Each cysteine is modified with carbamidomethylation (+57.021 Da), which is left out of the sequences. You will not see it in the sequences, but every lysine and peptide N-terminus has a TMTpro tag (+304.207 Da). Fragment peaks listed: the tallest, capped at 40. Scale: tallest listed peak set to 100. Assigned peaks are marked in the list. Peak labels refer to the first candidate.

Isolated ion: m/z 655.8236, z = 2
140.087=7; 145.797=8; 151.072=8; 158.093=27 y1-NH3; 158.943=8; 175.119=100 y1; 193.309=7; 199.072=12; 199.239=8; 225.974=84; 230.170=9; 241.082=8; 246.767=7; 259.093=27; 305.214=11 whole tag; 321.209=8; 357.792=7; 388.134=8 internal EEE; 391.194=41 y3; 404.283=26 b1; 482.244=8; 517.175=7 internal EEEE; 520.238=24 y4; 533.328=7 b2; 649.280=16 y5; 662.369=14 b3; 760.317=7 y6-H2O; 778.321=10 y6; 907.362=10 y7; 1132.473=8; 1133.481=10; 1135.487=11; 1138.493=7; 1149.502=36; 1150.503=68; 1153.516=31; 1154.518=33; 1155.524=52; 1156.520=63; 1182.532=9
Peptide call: VEEEESER [99%]
Theoretical neutral mass: 1309.6322 Da; Mass error: +0.3 ppm; Share of listed intensity explained: 36%; Precursor neutral mass: 1309.633 Da; Order not shown by the fragments: S6-E7

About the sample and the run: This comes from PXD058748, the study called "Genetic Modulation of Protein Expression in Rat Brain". The sample comes from Rattus norvegicus. The sample: material: whole brain. enzyme=trypsin. Run on Orbitrap Fusion, fragmented with HCD.